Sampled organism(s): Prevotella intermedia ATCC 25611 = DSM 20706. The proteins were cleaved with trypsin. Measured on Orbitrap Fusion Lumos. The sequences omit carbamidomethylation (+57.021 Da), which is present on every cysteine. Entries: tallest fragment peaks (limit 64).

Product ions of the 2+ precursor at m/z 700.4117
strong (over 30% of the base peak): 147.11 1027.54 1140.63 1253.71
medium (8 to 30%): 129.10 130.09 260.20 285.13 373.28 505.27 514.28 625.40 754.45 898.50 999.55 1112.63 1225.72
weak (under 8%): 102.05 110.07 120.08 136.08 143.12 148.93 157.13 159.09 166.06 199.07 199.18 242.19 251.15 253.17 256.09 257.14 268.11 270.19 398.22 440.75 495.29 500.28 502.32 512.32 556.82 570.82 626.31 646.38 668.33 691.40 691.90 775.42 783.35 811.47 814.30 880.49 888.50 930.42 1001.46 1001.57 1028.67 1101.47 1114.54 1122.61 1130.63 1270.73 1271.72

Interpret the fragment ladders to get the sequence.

For the precursor at m/z 700.4117 in charge state 2+, the neutral mass is 1398.809 Da.

y ions read from the C-terminal end; the starting point is water plus a proton (19.018):
y1 147.11: +128.09 = K
y2 260.20: +113.09 = L/I
y3 373.28: +113.08 = L/I
y4 502.32: +129.04 = E
y6 646.38: +144.06 = tentatively G + S, order unknown
y7 775.42: +129.04 = E
y8 888.50: +113.08 = L/I
y10 1130.63: +242.13 = tentatively E + L/I, or K + N, order unknown
The gap from the last y ion to the whole peptide (MH+) is 269.19, which corresponds to tentatively L/I + R, order unknown

We read the b series from the N-terminus, starting from a proton (1.007):
b2 270.19: +269.18 = tentatively L/I + R, order unknown
b4 512.32: +242.13 = tentatively E + L/I, or K + N, order unknown
b5 625.40: +113.08 = L/I
b6 754.45: +129.05 = E
b7 811.47: +57.02 = G
b8 898.50: +87.03 = S
b9 1027.54: +129.04 = E
b10 1140.63: +113.09 = L/I
b11 1253.71: +113.08 = L/I
From the last b ion up to MH+ less water: 128.10 = K

The steps fix (269.18 Da)(242.13 Da)LEGSELLK, where a mass stands for residues that they leave open. L stands for leucine or isoleucine, which have the same mass.

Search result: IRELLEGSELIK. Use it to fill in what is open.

Gap 269.18 -> IR (269.185)
Gap 242.13 -> EL (242.127)
Peptide mass: 1398.808 Da (calculated).

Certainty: high
Fragment assignments:
| m/z | ion |
|---|---|
| 102.05 | immonium E |
| 129.10 | y1-H2O |
| 130.09 | y1-NH3 |
| 147.11 | y1 |
| 242.19 | y2-H2O |
| 253.17 | b2-NH3 |
| 260.20 | y2 |
| 270.19 | b2 |
| 373.28 | y3 |
| 440.75 | b8-H2O^2 |
| 495.29 | b4-NH3 |
| 502.32 | y4 |
| 505.27 | b9-H2O^2 |
| 512.32 | b4 |
| 514.28 | b9^2 |
| 556.82 | y10-H2O^2 |
| 570.82 | b10^2 |
| 625.40 | b5 |
| 646.38 | y6 |
| 691.40 | precursor-H2O^2 |
| 691.90 | precursor-NH3^2 |
| 754.45 | b6 |
| 775.42 | y7 |
| 811.47 | b7 |
| 880.49 | b8-H2O |
| 888.50 | y8 |
| 898.50 | b8 |
| 999.55 | a9 |
| 1027.54 | b9 |
| 1112.63 | a10 |
| 1122.61 | b10-H2O |
| 1130.63 | y10 |
| 1140.63 | b10 |
| 1225.72 | a11 |
| 1253.71 | b11 |